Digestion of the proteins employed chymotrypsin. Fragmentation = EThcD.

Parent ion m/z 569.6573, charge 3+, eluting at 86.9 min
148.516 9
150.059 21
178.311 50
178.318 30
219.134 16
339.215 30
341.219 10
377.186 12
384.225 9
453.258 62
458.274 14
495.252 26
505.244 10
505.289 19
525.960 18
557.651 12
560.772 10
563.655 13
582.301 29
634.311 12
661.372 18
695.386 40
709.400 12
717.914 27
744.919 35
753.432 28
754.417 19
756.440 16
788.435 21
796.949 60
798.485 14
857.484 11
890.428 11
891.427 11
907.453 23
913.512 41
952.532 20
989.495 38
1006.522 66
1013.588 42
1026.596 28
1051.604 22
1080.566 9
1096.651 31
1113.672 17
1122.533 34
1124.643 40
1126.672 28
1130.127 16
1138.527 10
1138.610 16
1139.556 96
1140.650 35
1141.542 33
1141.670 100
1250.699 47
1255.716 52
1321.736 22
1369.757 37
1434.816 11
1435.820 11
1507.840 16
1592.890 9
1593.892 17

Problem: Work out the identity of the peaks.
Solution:
- 219.134: y(2)
- 458.274: z(5)
- 756.440: z(9)
- 857.484: z(10)
- 1013.588: z(11)
- 1126.672: z(12)
- 1255.716: z(13)
- 1369.757: z(14)
- 709.400: b(14)++
- 744.919: b(15)++
- 788.435: b(16)++
- 339.215: c(3)
- 453.258: c(4)
- 582.301: c(5)
- 695.386: c(6)
- 952.532: c(8)
- 1051.604: c(9)
- 1250.699: c(12)
- 1321.736: c(13)
- 661.372: c(13)++
- 1434.816: c(14)
- 717.914: c(14)++
- 753.432: c(15)++
- 1592.890: c(16)
- 796.949: c(16)++
- 563.655: p-H2O+++
- 1435.820: c(14) isotope
- 1593.892: c(16) isotope

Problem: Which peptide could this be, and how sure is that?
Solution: LAHNEIRTVAAGALASL (prob. 99%)

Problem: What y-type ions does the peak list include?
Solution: y2.

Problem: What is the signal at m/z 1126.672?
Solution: m/z 1126.672, ion z(12), the last 12 residues (IRTVAAGALASL), charge 1+.

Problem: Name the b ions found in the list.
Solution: b14, b15 and b16.

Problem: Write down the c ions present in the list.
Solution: c3, c4, c5, c6, c8, c9, c12, c13, c14, c15 and c16.